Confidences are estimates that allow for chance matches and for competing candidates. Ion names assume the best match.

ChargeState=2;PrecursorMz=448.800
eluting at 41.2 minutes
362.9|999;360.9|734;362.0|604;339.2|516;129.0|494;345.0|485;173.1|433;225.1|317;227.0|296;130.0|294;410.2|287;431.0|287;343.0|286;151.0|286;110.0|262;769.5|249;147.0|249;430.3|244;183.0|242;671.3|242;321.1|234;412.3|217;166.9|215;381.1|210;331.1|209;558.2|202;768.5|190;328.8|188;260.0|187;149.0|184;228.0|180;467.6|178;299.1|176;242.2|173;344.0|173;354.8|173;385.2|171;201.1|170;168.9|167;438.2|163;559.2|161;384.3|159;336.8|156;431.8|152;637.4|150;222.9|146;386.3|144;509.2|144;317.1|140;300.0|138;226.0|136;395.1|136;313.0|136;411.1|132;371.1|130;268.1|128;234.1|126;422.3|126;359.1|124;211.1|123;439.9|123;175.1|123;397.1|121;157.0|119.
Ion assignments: 129.0 [y1-H2O], 147.0 [y1], 260.0 [y2], 321.1 [b3-H2O], 331.1 [y3], 339.2 [b3], 430.3 [y4], 439.9 [precursor-H2O(2+)], 637.4 [b7], 671.3 [y7], 768.5 [y8]
Sequence: KPLGAVALK (high, 99%)
Modified residues: none; Chemical formula: C42H77N11O10; Calculated mass: 895.5855 Da; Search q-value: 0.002; Protein's organism: Escherichia coli; Measured neutral mass: 895.585 Da; Order taken from the database: G4-A5

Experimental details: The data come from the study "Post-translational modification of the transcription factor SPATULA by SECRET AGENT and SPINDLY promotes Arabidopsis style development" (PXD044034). Sample source (organism): Arabidopsis thaliana. Conditions of this sample: material: inflorescence. Protease for the digest: trypsin. MS/MS on Orbitrap Fusion, fragmentation by HCD. Fragments were measured at unit resolution, so match them within 0.5 m/z.